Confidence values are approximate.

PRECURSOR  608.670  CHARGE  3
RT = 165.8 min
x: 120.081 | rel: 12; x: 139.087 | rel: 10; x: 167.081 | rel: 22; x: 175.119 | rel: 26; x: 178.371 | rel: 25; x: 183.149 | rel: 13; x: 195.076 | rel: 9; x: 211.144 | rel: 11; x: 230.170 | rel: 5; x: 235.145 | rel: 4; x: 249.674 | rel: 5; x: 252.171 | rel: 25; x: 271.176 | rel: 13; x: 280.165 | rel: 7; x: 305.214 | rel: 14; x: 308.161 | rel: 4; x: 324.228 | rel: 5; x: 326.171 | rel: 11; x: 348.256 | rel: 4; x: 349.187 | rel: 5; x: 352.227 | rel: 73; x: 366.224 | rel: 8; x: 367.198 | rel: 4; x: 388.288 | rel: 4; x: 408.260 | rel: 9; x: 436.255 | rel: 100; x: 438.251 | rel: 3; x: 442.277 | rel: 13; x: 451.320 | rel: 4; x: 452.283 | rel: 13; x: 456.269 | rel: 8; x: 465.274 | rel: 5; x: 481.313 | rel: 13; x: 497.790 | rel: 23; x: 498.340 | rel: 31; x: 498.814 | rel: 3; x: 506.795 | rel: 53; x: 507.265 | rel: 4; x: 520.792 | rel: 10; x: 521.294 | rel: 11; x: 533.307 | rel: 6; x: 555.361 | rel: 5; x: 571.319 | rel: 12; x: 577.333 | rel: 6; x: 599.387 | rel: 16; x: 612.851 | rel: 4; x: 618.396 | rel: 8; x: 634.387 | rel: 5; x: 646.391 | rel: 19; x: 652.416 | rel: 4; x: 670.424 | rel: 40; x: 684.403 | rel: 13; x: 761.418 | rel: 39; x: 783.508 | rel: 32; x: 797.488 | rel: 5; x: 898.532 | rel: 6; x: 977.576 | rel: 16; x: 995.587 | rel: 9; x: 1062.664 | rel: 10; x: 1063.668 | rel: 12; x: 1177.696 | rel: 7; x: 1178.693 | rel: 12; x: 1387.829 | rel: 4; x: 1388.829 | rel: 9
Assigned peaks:
| m/z | ion |
|---|---|
| 175.119 | y1 |
| 442.277 | y4 |
| 571.319 | y5 |
| 684.403 | y6 |
| 797.488 | y7 |
| 898.532 | y8 |
| 995.587 | y9 |
| 452.283 | b1 |
| 271.176 | y2-NH3 |
| 977.576 | y9-H2O |
| 634.387 | b3-H3PO4 |
| 120.081 | F immonium |
| 305.214 | intact tag |
ID: [+304.2071]-FLS[+79.9663]PPTLLEGPLR
ID confidence: confident
Next best: none in contention
Calculated mass: 1822.9919 Da
Explained intensity: 17%
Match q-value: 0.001
Organism: Mus musculus
Measured neutral mass: 1822.988 Da
Cleavage: one end was not made by the enzyme
Order not fixed by the main ion series: L2-P4, G10-L12

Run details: The sample is from Mus musculus. Sample details: material: pancreas tissue; extract: phosphopeptide enrichment (Fe-NTA). Protease used: trypsin. MS/MS on Orbitrap Fusion Lumos, fragmentation by HCD.